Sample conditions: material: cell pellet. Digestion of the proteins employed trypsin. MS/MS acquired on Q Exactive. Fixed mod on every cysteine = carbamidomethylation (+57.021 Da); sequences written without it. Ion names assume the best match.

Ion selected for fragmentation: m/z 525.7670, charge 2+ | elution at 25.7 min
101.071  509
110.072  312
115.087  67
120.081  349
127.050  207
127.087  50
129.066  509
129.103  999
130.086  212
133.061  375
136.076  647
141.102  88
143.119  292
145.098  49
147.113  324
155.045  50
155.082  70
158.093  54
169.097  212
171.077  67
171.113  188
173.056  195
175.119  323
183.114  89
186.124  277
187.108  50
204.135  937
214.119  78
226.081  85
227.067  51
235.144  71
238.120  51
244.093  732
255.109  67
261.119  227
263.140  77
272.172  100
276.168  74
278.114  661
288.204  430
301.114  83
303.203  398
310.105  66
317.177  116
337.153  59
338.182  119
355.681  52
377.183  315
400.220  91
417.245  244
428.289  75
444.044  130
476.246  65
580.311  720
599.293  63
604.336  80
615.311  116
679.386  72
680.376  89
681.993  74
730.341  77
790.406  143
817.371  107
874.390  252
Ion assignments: 147.11 y1, 204.14 y2, 303.20 y3, 417.25 y4, 580.31 y5, 679.39 y6, 129.07 b2, 244.09 b3, 129.10 y1-H2O, 130.09 y1-NH3, 186.12 y2-H2O, 187.11 y2-NH3, 400.22 y4-NH3, 790.41 y7-NH3, 226.08 b3-H2O, 101.07 a2, 173.06 internal-GD, 214.12 internal-NV, 235.14 internal-VY-CO, 263.14 internal-VY, 278.11 internal-YN, 301.11 internal-GDQ, 377.18 internal-VYN, 136.08 Y immonium
Sequences that fit: {"AGDQVYNVGK": "99%"}
Formula: C45H71N13O16 | Calculated mass: 1049.5142 Da | Share of listed intensity explained: 61% | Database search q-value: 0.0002 | Order not shown by the fragments: A1-G2